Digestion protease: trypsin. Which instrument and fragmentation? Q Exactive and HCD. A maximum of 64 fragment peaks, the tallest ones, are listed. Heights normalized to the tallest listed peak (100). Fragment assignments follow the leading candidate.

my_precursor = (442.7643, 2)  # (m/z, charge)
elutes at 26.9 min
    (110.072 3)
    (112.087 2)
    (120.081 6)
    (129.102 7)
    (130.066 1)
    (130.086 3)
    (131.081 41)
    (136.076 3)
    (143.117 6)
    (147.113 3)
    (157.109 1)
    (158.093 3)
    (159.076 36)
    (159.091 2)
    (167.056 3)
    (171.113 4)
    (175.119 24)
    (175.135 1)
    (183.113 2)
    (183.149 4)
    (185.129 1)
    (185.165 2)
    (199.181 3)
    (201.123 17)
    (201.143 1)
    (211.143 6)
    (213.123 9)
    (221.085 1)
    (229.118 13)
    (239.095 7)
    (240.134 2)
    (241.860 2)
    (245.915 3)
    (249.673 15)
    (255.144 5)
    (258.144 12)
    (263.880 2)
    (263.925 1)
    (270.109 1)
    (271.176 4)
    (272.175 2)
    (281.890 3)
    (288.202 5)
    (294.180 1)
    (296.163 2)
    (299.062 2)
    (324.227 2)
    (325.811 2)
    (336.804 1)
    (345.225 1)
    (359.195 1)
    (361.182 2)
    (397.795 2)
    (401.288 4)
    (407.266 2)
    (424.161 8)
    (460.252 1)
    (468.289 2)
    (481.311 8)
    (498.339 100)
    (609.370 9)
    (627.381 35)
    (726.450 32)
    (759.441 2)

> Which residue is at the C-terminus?
R, that is, arginine.

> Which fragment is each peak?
[(112.09, "R-NH3 immonium"), (131.08, "a2"), (143.12, "int AV-CO"), (157.11, "y1-H2O"), (158.09, "y1-NH3"), (159.08, "b2"), (171.11, "int AV"), (175.12, "y1"), (183.15, "int PL-CO"), (201.12, "int VE-CO"), (211.14, "int PL"), (229.12, "int VE"), (240.13, "b3-H2O"), (249.67, "y4^2"), (258.14, "b3"), (271.18, "y2-NH3"), (288.20, "y2"), (324.23, "int PLI"), (401.29, "y3"), (481.31, "y4-NH3"), (498.34, "y4"), (609.37, "y5-H2O"), (627.38, "y5"), (726.45, "y6")]

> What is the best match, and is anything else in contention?
* SAVEPLIR - 0.99

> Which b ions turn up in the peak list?
b2 and b3.